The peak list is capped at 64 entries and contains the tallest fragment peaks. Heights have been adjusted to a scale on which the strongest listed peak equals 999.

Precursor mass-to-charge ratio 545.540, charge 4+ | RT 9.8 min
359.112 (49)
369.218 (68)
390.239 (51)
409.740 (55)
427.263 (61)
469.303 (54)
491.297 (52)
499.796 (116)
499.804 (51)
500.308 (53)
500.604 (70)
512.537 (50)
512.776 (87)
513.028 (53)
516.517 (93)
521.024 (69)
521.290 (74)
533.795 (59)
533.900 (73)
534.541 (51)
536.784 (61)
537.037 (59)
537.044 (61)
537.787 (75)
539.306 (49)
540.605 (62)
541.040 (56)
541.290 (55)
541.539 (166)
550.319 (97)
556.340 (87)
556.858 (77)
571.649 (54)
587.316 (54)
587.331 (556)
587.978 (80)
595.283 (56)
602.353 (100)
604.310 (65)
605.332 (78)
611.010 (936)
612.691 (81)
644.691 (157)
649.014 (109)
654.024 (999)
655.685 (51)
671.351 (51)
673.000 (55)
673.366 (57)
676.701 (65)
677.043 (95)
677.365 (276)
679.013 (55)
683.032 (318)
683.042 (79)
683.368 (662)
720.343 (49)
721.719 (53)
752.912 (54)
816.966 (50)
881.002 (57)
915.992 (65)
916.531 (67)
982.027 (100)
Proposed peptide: KVRKNQPFLGYRGSQAESN (0.85); or other (0.15)
Formula: C94H151N31O29
Calculated mass: 2178.1294 Da
Cleavages seen: 7 of 18
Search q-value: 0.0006
Organism: Mus musculus
Order not fixed by the main ion series: K1-F8, Y11-Q15
Explained peaks: b6-NH3++ at 369.218 | b10+++ at 390.239 | b8++ at 499.796 | precursor-H2O++++ at 541.040 | precursor-NH3++++ at 541.290 | b9++ at 556.340 | b15+++ at 587.331 | b16+++ at 611.010 | b17+++ at 654.024 | b18+++ at 683.032 | b18+++ iso1 at 683.368 | b16++ at 915.992

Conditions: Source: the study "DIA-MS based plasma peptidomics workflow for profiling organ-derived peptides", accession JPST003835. Species sampled: Mus musculus. The sample: material: liver; extract: endogenous peptide extract. The peptides went into the measurement without being digested by a protease. Instrument of acquisition: timsTOF HT.